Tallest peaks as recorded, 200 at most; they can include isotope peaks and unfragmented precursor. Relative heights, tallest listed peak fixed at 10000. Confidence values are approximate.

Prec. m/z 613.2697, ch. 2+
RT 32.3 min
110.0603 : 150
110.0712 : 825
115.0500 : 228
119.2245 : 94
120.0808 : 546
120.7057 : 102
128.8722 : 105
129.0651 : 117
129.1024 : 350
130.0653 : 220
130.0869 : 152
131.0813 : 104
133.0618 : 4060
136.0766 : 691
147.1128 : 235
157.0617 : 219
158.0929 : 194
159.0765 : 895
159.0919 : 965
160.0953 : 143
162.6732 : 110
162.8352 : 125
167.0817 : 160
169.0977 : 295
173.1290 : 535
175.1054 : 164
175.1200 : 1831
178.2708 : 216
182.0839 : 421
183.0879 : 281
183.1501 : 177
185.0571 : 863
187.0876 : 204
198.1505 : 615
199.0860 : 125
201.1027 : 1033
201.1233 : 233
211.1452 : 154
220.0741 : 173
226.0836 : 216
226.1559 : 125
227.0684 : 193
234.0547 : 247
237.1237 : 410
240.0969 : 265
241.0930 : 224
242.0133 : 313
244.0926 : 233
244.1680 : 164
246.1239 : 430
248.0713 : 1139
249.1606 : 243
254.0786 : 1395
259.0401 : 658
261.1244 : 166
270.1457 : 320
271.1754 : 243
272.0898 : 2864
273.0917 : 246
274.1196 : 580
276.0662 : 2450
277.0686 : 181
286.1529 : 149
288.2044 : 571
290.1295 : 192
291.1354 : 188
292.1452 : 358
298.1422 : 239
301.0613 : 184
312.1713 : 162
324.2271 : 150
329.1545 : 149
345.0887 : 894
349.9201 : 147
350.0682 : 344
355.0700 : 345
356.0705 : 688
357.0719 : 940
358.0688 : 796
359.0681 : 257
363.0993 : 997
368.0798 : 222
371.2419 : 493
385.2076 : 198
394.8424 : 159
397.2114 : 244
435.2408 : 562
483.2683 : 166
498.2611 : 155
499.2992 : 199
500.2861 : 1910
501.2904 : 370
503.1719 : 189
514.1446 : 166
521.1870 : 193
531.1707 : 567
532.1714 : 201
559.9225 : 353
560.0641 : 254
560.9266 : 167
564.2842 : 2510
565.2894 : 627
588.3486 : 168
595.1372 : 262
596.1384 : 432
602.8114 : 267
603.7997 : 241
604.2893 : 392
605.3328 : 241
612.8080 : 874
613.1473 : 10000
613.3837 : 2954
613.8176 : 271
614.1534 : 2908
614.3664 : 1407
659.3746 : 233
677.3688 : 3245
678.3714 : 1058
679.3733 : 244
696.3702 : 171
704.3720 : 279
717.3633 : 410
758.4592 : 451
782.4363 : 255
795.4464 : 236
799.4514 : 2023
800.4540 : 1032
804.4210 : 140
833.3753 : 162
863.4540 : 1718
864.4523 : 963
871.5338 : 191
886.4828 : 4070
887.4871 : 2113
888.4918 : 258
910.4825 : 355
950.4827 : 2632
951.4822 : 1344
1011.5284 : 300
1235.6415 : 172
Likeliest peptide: DC[Carbamidomethyl]SWIEM[Oxidation]IR
Match probability: 99%
Formula: C51H80N14O17S2; Theoretical neutral mass: 1224.5267 Da; Precursor error: -1.5 ppm; Share of listed intensity explained: 40%; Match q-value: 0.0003; Protein match: Testis-expressed protein 10 (TEX10, Q9NXF1); Taxon: Homo sapiens; Precursor neutral mass: 1224.525 Da; Residues the ladder does not order: D1-C2
Explained peaks: y1-NH3 (158.0929); immonium W (159.0919); immonium W 13C (160.0953); y1 (175.1200); a2 (248.0713); y2-NH3 (271.1754); b2 (276.0662); b2 13C (277.0686); y2 (288.2044); b3-H2O (345.0887); b3 (363.0993); y3-CH4SO (371.2419); y3 (435.2408); y4-CH4SO (500.2861); y4-CH4SO 13C (501.2904); b4-H2O (531.1707); b4-H2O 13C (532.1714); y4 (564.2842); y4 13C (565.2894); y5 (677.3688); y5 13C (678.3714); y5 13C2 (679.3733); y6-CH4SO (799.4514); y6-CH4SO 13C (800.4540); y6 (863.4540); y6 13C (864.4523); y7-CH4SO (886.4828); y7-CH4SO 13C (887.4871); y7-CH4SO 13C2 (888.4918); y7 (950.4827); y7 13C (951.4822)

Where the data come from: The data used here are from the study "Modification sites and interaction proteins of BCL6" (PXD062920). In terms of species, the sample is from Homo sapiens. Proteins were subjected to digestion with trypsin. Tandem mass spectra were obtained on Orbitrap Fusion Lumos by means of HCD fragmentation.